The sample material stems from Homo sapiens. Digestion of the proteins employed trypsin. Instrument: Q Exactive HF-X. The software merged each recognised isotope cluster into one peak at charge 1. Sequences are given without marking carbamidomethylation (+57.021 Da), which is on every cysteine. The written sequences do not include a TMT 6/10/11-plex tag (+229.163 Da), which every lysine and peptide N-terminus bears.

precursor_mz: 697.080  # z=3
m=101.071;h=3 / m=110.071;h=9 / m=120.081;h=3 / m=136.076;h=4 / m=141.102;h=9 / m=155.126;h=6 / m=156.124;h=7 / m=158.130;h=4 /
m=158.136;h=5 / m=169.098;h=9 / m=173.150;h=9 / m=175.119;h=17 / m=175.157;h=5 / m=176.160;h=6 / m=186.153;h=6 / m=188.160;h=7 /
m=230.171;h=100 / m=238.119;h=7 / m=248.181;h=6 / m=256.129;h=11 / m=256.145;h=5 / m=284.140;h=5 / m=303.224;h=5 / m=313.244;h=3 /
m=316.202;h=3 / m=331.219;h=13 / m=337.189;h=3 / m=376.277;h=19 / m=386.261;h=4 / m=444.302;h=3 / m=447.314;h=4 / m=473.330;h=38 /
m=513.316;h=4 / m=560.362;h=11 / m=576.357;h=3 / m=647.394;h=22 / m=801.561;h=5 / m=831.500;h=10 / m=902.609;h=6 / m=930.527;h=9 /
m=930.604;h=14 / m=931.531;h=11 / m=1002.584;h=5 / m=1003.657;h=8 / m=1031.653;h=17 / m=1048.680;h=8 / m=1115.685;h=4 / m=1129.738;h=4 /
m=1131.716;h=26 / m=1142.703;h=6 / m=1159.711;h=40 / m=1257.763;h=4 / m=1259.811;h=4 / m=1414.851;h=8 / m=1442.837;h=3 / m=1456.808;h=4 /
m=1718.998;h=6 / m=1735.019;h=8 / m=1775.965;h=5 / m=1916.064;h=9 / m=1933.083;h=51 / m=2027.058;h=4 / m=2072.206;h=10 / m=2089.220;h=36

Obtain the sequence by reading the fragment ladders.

Taking the precursor at m/z 697.080 with its charge of 3+, we get a neutral mass of 2088.218 Da.

y ions in order from the C-terminus, measured from water plus a proton (19.018):
y1 376.277: +357.259 = K(+229.16)
y2 473.330: +97.053 = P
y3 560.362: +87.032 = S
y4 647.394: +87.032 = S
y6 930.527: +283.133 = a mass that would fit P + W
Step from the final y ion to the whole peptide (MH+): 1158.70 = unidentified residues

From a start of one proton (1.007), the b ions read from the N-terminal end:
b1 331.219: +330.212 = T with the terminal +229.16
b2 444.302: +113.083 = L/I
b3 801.561: +357.259 = K(+229.16)
b4 930.604: +129.043 = E
b5 1031.653: +101.049 = T
b6 1159.711: +128.058 = Q
b8 1442.837: +283.126 = a mass that would fit P + W

Reading, N- to C-terminus: TLKETQ[283.126 Da]SSPK (unresolved stretches are given as masses). Each L may be isoleucine.

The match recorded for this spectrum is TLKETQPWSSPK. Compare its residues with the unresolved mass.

283.126 = PW (calculated 283.132)
Whole peptide: calculated 2088.219 Da, measured 2088.218.

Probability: 99%
Fragment annotation: {"Q immonium": 101.071, "cleaved tag": 230.171, "a1": 303.224, "b1": 331.219, "y1": 376.277, "b2": 444.302, "y2": 473.330, "y3": 560.362, "y4": 647.394, "b3": 801.561, "a4": 902.609, "y6": 930.527, "b4": 930.604, "a5": 1003.657, "b5": 1031.653, "a6": 1131.716, "b6": 1159.711, "a8": 1414.851, "b8": 1442.837, "precursor": 2089.220}